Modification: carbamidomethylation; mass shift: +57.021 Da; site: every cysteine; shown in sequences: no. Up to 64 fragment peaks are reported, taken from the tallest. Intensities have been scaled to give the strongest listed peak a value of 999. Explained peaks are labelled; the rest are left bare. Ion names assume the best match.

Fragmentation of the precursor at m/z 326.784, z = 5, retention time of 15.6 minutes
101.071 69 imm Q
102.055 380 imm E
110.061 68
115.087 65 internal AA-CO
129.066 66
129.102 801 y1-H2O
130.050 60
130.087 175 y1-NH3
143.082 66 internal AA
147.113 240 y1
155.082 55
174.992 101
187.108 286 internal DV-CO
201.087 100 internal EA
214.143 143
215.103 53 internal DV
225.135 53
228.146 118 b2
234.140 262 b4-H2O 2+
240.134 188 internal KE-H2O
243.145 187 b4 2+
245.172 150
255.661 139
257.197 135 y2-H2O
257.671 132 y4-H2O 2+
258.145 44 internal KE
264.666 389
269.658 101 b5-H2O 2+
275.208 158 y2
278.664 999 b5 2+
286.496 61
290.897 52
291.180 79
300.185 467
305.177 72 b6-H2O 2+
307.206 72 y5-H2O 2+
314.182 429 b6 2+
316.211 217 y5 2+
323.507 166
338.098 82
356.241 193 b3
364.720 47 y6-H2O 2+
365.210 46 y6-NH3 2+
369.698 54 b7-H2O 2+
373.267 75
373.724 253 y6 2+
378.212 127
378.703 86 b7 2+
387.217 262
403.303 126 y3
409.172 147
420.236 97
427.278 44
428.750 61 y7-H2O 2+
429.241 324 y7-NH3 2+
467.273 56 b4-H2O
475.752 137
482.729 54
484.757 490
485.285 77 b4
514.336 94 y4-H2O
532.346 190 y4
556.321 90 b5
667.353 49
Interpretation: RAKEAAEQDVEKKK
How sure: 0.99
Modified residues: none
Elemental formula: C68H120N22O24
Cleavages seen: 12 of 13
Protein: Large ribosomal subunit protein eL13 (RPL13, P26373)
Stretches of unproven order: R1-A2

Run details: Species of origin: Homo sapiens. Recorded for this sample: strain: K562; material: cytoplasmic fraction; extract: total protein; method: nanoLC-MS/MS Q Exactive Plus, data-dependent. Proteolysis: trypsin. These are HCD spectra.